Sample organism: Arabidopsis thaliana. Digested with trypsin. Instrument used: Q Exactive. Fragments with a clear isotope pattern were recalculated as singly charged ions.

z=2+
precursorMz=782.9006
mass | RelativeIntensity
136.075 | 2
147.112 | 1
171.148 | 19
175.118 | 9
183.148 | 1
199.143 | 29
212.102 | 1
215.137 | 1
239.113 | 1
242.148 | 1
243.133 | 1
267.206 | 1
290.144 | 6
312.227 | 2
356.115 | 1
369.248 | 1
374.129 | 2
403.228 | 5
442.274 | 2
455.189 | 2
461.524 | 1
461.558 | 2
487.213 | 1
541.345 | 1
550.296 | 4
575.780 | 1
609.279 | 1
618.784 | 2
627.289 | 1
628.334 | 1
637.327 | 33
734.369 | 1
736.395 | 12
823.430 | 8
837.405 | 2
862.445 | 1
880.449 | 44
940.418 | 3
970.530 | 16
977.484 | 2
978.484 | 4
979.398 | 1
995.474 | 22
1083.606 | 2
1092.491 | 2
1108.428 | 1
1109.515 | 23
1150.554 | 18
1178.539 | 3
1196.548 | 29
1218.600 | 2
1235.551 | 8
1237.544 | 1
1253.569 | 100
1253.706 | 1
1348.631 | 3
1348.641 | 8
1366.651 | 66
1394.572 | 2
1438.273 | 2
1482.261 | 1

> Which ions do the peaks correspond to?
y1 at 175.118, y2 at 290.144, y3 at 403.228, y4 at 550.296, y5 at 637.327, y6 at 736.395, y7 at 823.430, y8 at 880.449, y9 at 995.474, y10 at 1109.515, y11 at 1196.548, y12 at 1253.569, y12^2 at 627.289, y13 at 1366.651, b2 at 199.143, b3 at 312.227, b4 at 369.248, y8-H2O at 862.445, y10-NH3 at 1092.491, y11-H2O at 1178.539, y12-H2O at 1235.551, y13-H2O at 1348.641, a2 at 171.148, internal-GSND at 374.129

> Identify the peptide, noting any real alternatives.
1) VVIGSNDGSVSFLDR (confidence 0.99)

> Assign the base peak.
m/z 1253.569 is due to y12, that is, the last 12 residues (GSNDGSVSFLDR), charge 1+.

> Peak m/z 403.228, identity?
The annotation at m/z 403.228 is y3, which stands for the last 3 residues (LDR), charge 1+.

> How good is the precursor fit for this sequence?
That is an error of -1.7 ppm, since the calculated m/z is 782.9019.